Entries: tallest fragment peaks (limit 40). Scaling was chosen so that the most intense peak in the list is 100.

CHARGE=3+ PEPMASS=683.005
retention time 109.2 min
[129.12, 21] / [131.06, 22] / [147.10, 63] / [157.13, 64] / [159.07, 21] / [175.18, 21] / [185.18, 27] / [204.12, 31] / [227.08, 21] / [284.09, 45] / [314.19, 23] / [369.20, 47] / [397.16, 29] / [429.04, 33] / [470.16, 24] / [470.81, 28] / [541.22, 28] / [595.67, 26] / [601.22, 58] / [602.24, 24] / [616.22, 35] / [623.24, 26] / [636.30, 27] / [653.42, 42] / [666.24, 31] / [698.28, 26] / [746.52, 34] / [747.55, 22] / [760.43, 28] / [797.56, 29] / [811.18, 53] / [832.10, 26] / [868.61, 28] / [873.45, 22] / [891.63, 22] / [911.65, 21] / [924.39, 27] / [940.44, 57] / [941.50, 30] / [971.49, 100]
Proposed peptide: VGDSQNPLLSDGDLSTMIGK [90%]
PTMs: none; Calculated mass: 2045.9939 Da; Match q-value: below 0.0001; Protein: Transcription initiation factor IIB (Gtf2b, P62915); Residues: 67-86; Species: Mus musculus
Fragment assignments:
[129.12, 21] a2 or y1-H2O / [131.06, 22] ? / [147.10, 63] y1 / [157.13, 64] b2 / [159.07, 21] y3(2+) / [175.18, 21] ? / [185.18, 27] ? / [204.12, 31] y2 / [227.08, 21] ? / [284.09, 45] ? / [314.19, 23] ? / [369.20, 47] ? / [397.16, 29] ? / [429.04, 33] ? / [470.16, 24] b5-NH3 / [470.81, 28] ? / [541.22, 28] ? / [595.67, 26] ? / [601.22, 58] b6 / [602.24, 24] b6 13C / [616.22, 35] ? / [623.24, 26] ? / [636.30, 27] y6 / [653.42, 42] ? / [666.24, 31] ? / [698.28, 26] b7 / [746.52, 34] ? / [747.55, 22] ? / [760.43, 28] ? / [797.56, 29] ? / [811.18, 53] ? / [832.10, 26] ? / [868.61, 28] ? / [873.45, 22] ? / [891.63, 22] ? / [911.65, 21] ? / [924.39, 27] b9 / [940.44, 57] ? / [941.50, 30] ? / [971.49, 100] ?

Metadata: The sample material stems from Mus musculus. The study asks how the piRNA-guided protein MIWI2 directs de novo DNA methylation of young transposable elements in male foetal germ cells. Anti-HA affinity purifications from foetal testes of mice carrying HA-tagged SPOCD1 were compared with the same purification from wild-type testes to find SPOCD1-associated proteins, with lysates treated with benzonase. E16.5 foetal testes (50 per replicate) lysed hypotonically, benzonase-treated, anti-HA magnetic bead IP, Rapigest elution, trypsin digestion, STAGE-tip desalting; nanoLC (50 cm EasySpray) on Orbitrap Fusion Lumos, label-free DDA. Proteolysis: trypsin. Mass spectrometer: Orbitrap Fusion Lumos. Fragmentation method: HCD. Fragments were measured at unit resolution, so match them within 0.5 m/z.